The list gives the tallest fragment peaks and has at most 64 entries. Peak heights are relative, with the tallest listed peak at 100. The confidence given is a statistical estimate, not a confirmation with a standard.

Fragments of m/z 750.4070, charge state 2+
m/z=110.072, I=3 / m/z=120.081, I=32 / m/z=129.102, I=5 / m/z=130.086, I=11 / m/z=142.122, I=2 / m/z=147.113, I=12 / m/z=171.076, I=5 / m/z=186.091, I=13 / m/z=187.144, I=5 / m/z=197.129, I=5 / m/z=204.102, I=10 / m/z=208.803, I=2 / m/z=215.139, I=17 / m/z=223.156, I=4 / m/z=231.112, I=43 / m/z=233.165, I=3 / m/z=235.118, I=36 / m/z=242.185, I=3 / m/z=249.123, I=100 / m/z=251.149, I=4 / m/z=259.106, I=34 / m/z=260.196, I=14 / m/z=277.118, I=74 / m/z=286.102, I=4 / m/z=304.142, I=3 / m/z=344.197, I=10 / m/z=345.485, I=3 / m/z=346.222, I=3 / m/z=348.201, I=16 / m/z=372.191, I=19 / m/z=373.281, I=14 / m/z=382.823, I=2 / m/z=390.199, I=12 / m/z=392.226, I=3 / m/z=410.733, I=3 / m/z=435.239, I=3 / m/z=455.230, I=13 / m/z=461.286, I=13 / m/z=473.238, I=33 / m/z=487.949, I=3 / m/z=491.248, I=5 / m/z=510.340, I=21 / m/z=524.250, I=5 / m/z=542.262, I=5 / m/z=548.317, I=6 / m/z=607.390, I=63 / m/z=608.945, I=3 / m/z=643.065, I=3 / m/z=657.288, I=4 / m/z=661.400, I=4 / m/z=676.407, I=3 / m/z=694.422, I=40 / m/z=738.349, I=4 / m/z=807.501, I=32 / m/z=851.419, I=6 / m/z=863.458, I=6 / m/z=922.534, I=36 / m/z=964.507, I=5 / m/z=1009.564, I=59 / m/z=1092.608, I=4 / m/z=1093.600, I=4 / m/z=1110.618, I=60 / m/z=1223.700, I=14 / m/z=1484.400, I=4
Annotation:
- y1 +K, 147.11
- y2 +L, 260.20
- y3 +L, 373.28
- y4 +H, 510.34
- y5 +P, 607.39
- y6 +S, 694.42
- y7 +L, 807.50
- y8 +D, 922.53
- y9 +S, 1009.56
- y10 +T, 1110.62
- y11 +L, 1223.70
- b2 +EF, 277.12
- b3 +L, 390.20
- b4 +T, 491.25
- y1-18, 129.10
- y1-17, 130.09
- y2-18, 242.19
- y6-18, 676.41
- y10-18, 1092.61
- b2-18, 259.11
- b3-18, 372.19
- b4-18, 473.24
- a2, 249.12
- internal LT-28, 187.14
- internal LT-18, 197.13
- internal LT, 215.14
- internal HL-28, 223.16
- internal PH, 235.12
- internal HL, 251.15
- internal PHL, 348.20
- internal PHLL, 461.29
- imm(H), 110.07
- imm(F), 120.08
Candidate: EFLTSDLSPHLLK
Assignment confidence: 0.99
Calculated mass: 1498.8031 Da; Precursor mass error: -2.5 ppm; Organism: Homo sapiens; Order taken from the database: E1-F2

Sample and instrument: Species: Homo sapiens. Peptides were generated by digestion with trypsin. Fragmentation method: HCD.